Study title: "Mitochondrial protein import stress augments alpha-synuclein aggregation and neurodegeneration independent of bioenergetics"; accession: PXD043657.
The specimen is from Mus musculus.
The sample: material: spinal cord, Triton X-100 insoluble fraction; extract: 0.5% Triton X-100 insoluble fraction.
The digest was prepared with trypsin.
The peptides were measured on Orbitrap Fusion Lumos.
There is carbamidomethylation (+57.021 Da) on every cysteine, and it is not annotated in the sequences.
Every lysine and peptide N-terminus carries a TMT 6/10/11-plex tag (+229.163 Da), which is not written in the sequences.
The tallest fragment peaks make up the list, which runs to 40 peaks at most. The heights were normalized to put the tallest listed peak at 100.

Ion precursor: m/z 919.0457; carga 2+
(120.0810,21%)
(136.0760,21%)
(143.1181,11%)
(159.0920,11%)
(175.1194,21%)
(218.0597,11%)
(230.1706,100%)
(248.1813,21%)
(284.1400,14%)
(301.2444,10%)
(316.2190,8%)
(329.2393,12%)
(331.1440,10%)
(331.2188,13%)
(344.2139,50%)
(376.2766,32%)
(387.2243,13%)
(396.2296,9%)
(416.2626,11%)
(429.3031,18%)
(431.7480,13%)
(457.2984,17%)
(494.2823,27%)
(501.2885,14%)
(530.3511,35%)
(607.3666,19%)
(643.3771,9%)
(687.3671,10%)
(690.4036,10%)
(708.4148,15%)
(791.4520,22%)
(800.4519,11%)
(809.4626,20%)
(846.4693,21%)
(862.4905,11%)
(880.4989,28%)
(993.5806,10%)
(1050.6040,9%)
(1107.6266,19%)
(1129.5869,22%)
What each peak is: {"y1 +K": 376.2766, "b1 +N": 344.2139, "b2 +L": 457.2984, "a1": 316.2190, "a2": 429.3031, "Imm-F": 120.0810, "Imm-W": 159.0920, "intact tag": 230.1706}
Peptide call: NLPWLFTFNVK
Confidence: 0.90
Next best: none close
PTMs: only the fixed ones | Monoisotopic mass: 1836.0704 Da | Error: +3.5 ppm | Share of listed intensity explained: 34% | Cleavages seen: 3 of 10 | Measured neutral mass: 1836.077 Da